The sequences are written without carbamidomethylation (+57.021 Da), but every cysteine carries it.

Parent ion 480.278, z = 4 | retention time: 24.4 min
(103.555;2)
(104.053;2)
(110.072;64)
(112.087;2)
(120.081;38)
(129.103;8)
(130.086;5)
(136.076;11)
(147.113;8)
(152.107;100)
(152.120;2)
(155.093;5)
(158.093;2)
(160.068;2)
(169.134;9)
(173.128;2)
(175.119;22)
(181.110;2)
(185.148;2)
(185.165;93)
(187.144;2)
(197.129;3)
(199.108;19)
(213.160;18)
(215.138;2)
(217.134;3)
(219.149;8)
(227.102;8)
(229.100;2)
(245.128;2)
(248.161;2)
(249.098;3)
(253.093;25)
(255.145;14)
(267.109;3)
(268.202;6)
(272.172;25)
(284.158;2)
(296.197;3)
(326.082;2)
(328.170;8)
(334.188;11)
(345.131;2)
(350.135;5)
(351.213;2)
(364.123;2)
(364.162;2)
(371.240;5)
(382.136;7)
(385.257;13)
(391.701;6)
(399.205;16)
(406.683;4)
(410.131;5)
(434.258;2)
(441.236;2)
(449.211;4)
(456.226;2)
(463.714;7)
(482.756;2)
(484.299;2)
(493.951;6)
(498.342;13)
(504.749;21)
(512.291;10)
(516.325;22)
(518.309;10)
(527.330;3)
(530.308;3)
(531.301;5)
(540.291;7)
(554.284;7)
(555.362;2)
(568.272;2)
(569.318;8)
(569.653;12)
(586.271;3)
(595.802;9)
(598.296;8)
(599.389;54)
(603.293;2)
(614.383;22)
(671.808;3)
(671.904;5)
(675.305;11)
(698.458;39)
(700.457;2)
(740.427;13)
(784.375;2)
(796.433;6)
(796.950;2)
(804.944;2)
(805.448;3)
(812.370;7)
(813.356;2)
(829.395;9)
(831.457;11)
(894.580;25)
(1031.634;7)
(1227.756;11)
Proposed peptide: LVPEHDPVHK(+68.03)VTIIPR
Probability correct: 99%
Molecular formula: C89H144N24O23
Backbone bonds with an ion: 13 of 15
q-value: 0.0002
Protein: ATP-dependent zinc metalloprotease FtsH (ftsH, Q8X9L0)
Taxon: Escherichia coli
Peak identities: [(185.165, "a2"), (110.072, "immonium H"), (599.389, "y5"), (698.458, "y6"), (894.580, "y7"), (272.172, "y2"), (253.093, "internal HD"), (175.119, "y1"), (516.325, "y8^2"), (614.383, "y10^2"), (199.108, "internal PE-CO"), (213.160, "b2"), (255.145, "y2-NH3"), (385.257, "y3"), (740.427, "y12^2"), (498.342, "y4"), (569.653, "y14^3 isotope"), (334.188, "internal HK(+68.03)"), (1227.756, "y10"), (169.134, "internal VP-CO"), (227.102, "internal PE"), (569.318, "y14^3"), (382.136, "internal EHD"), (1031.634, "y8"), (268.202, "internal K(+68.03)V-CO"), (493.951, "y12^3"), (796.433, "y13-NH3^2"), (671.904, "y11^2"), (805.448, "y13^2 isotope"), (296.197, "internal K(+68.03)V"), (197.129, "internal VP"), (267.109, "internal EH"), (249.098, "internal EH-H2O"), (530.308, "internal PVHK(+68.03)"), (158.093, "y1-NH3"), (187.144, "internal TI-CO"), (364.162, "internal PEH"), (804.944, "y13^2"), (112.087, "immonium R-NH3"), (215.138, "internal TI")]

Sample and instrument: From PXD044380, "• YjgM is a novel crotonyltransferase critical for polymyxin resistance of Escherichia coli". Material from Escherichia coli was analysed. The proteins underwent trypsin digestion. How were the spectra acquired? On Q Exactive, using HCD.